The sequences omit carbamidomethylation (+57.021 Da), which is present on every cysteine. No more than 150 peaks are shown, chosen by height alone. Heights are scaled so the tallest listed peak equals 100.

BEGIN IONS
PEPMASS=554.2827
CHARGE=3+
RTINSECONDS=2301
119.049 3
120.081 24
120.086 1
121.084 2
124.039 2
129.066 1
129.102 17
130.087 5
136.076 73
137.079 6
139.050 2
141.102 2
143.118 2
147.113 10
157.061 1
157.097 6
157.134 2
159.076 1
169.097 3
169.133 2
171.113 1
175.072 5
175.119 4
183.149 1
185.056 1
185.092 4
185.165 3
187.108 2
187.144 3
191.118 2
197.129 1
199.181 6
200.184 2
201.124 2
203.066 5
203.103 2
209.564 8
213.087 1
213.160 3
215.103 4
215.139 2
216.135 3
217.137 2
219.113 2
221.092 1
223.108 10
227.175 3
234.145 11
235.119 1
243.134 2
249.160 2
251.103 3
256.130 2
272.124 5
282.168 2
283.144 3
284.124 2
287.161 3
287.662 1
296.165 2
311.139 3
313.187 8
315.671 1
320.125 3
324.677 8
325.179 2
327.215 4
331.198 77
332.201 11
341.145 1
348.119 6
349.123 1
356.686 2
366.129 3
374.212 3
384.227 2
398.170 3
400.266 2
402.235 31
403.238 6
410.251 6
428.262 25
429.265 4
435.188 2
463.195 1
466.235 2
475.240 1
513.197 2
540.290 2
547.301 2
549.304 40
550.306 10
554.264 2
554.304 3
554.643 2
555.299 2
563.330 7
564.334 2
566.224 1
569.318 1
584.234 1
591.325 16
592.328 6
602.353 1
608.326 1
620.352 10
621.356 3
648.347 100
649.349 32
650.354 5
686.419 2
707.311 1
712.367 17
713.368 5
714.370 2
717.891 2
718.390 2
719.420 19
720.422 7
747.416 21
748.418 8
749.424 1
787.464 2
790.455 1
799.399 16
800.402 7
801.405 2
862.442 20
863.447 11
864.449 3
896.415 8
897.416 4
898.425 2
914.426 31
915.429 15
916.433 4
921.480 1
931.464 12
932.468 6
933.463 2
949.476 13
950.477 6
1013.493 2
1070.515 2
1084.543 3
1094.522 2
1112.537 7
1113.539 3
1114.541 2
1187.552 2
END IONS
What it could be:
#1 RGLTYGVDSYFAPSK | high
Chemical formula: C76H113N19O23; Explained intensity: 91%; Taxon: Cupriavidus necator
Assigned peaks:
imm(F)	120.081
imm(F) isotope	121.084
y1-H2O	129.102
y1-NH3	130.087
imm(Y)	136.076
imm(Y) isotope	137.079
int. AP-CO	141.102
int. GL-CO	143.118
y1	147.113
y3-H2O++	157.097
int. AP	169.097
int. GL	171.113
int. DS-CO	175.072
int. DS-H2O	185.056
int. PS	185.092
int. VD-CO	187.108
int. LT-CO	187.144
int. FA-CO	191.118
int. LT-H2O	197.129
int. DS	203.066
int. VD	215.103
int. LT	215.139
y2-H2O	216.135
int. FA	219.113
int. YG	221.092
int. SY-CO	223.108
y2	234.145
int. SY	251.103
int. APS	256.130
int. GVD	272.124
int. YF-CO	283.144
b5-H2O++	287.161
b5-H2O++ isotope	287.662
b5++	296.165
int. YF	311.139
y3-H2O	313.187
b6-H2O++	315.671
b6++	324.677
b6++ isotope	325.179
b3	327.215
y3	331.198
y3 isotope	332.201
int. DSY-H2O	348.119
int. DSY-H2O isotope	349.123
y6++	356.686
int. DSY	366.129
b7++	374.212
y4-H2O	384.227
int. SYF	398.170
a4	400.266
y4	402.235
y4 isotope	403.238
b4-H2O	410.251
b4	428.262
b4 isotope	429.265
int. YGVD	435.188
b9-H2O++	466.235
b9++	475.240
int. DSYF	513.197
y5	549.304
y5 isotope	550.306
a5	563.330
a5 isotope	564.334
b5	591.325
b5 isotope	592.328
a6	620.352
a6 isotope	621.356
b6	648.347
b6 isotope	649.349
b6 2nd isotope	650.354
y6	712.367
y6 isotope	713.368
y6 2nd isotope	714.370
a7	719.420
a7 isotope	720.422
b7	747.416
b7 isotope	748.418
b7 2nd isotope	749.424
y7	799.399
y7 isotope	800.402
y7 2nd isotope	801.405
b8	862.442
b8 isotope	863.447
b8 2nd isotope	864.449
y8-H2O	896.415
y8-H2O isotope	897.416
y8-H2O 2nd isotope	898.425
y8	914.426
y8 isotope	915.429
y8 2nd isotope	916.433
a9	921.480
b9-H2O	931.464
b9-H2O isotope	932.468
b9-H2O 2nd isotope	933.463
b9	949.476
b9 isotope	950.477
y9	1013.493
y10	1070.515
a10	1084.543
b10-H2O	1094.522
b10	1112.537
b10 isotope	1113.539
b10 2nd isotope	1114.541

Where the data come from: The biological source of the sample is Cupriavidus necator H16. Sample conditions: strain: H16 (DSM 428); genome: GCA_000009285.2; material: whole cells; setting: chemostat steady state; medium: minimal medium, ammonium limitation (fructose carbon source); dilution rate: 0.20 per hour. The proteins had been digested by trypsin. The spectra come from Q Exactive HF, and fragmentation was by HCD.